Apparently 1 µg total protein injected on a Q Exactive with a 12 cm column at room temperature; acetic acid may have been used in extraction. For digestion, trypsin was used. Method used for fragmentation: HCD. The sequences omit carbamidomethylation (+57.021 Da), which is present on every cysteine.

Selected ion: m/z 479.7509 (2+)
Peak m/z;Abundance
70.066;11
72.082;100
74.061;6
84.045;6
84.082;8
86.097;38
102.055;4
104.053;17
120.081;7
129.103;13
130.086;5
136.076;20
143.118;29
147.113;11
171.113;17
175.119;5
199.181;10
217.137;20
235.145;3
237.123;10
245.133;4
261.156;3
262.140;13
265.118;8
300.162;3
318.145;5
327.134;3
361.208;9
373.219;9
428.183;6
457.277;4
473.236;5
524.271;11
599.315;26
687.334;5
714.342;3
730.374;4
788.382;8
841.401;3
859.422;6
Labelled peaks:
* 147.113 = y1 +K
* 262.140 = y2 +D
* 361.208 = y3 +V
* 524.271 = y4 +Y
* 687.334 = y5 +Y
* 788.382 = y6 +T
* 859.422 = y7 +A
* 171.113 = b2 +VA
* 129.103 = y1-H2O
* 130.086 = y1-NH3
* 143.118 = a2
* 237.123 = int TY-CO
* 265.118 = int TY
* 327.134 = int YY
* 428.183 = int TYY
* 72.082 = V immonium
* 74.061 = T immonium
* 84.082 = K-NH3 immonium
* 136.076 = Y immonium
Sequences that fit:
- VATYYVDK: 99%
PTMs: none; Formula: C45H67N9O14; Explained intensity: 60%; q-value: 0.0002; Observed mass: 957.487 Da; Order not fixed by the main ion series: none